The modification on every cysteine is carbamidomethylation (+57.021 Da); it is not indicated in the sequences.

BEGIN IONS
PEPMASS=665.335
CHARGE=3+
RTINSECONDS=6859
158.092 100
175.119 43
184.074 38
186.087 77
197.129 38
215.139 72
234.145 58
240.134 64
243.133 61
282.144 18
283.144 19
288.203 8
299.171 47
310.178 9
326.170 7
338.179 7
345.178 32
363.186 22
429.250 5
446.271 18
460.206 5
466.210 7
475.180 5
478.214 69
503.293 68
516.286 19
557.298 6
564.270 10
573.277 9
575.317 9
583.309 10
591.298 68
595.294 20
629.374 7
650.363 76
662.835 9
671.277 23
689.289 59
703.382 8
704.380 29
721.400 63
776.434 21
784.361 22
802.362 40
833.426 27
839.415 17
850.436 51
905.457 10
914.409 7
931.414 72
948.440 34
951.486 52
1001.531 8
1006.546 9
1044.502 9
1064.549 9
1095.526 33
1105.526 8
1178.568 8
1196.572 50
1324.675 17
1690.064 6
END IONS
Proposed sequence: NAIELEKTFDEIIDESK - firm, 99%
Elemental formula: C87H140N20O33
Calculated mass: 1992.9892 Da
Share of listed intensity explained: 51%
Bond coverage: 12 of 16
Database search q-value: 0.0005
Protein: C3/C5 convertase (LOC106563698, A0A1S3L2E5)
Protein's organism: Salmo salar
Measured neutral mass: 1992.983 Da
Matched peaks:
a2	158.092
b2	186.087
internal-IE-CO	215.139
y2	234.145
internal-IE	243.133
b3-NH3	282.144
b3	299.171
y3-H2O	345.178
y3	363.186
y4-H2O	460.206
y8-NH3 2+	466.210
y4	478.214
y5-H2O	573.277
y5	591.298
y11 2+	662.835
y6	704.380
y7	833.426
y14-H2O 2+	839.415
y8-NH3	931.414
y8	948.440
y9	1095.526
y10-H2O	1178.568
y10	1196.572
y11	1324.675

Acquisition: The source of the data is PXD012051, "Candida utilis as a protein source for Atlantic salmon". organism=Salmo salar. Sample conditions: material: blood plasma. The protein sample was treated with trypsin for digestion. Instrument: Q Exactive.